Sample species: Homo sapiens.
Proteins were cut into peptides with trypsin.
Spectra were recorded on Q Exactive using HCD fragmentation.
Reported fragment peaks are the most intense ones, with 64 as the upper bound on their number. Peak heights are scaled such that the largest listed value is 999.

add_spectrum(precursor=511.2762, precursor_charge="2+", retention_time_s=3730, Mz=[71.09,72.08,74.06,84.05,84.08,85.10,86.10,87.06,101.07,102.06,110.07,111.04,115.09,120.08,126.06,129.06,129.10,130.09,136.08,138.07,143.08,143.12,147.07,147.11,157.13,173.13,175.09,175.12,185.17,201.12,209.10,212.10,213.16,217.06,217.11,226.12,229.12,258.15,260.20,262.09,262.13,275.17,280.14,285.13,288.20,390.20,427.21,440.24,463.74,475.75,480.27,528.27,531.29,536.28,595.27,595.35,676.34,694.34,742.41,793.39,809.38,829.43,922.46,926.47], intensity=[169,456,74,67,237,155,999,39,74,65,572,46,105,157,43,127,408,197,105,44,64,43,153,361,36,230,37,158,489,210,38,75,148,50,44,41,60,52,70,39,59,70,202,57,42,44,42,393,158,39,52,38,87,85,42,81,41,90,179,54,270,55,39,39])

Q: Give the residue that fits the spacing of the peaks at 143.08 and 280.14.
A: The observed gap, 137.06, agrees with the residue mass of histidine (H), 137.06.

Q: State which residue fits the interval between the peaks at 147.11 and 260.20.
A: The interval measures 113.09 and matches leucine or isoleucine (L/I), residue mass 113.08.

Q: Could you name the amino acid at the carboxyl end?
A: It is lysine (K).

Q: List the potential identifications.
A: AAHFFSTLK, confident, 99%

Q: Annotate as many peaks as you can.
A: 147.11 y1; 260.20 y2; 742.41 y6; 440.24 y7++; 143.08 b2; 280.14 b3; 427.21 b4; 129.10 y1-H2O; 130.09 y1-NH3; 262.13 b3-H2O; 115.09 a2; 209.10 internal-AH; 285.13 internal-HF; 74.06 imm. T; 84.08 imm. K-NH3; 86.10 imm. L/I; 110.07 imm. H; 120.08 imm. F

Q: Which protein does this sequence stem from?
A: Acylglycerol kinase, mitochondrial (AGK, Q53H12), residues 234 to 242.

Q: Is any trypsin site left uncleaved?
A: No site was missed.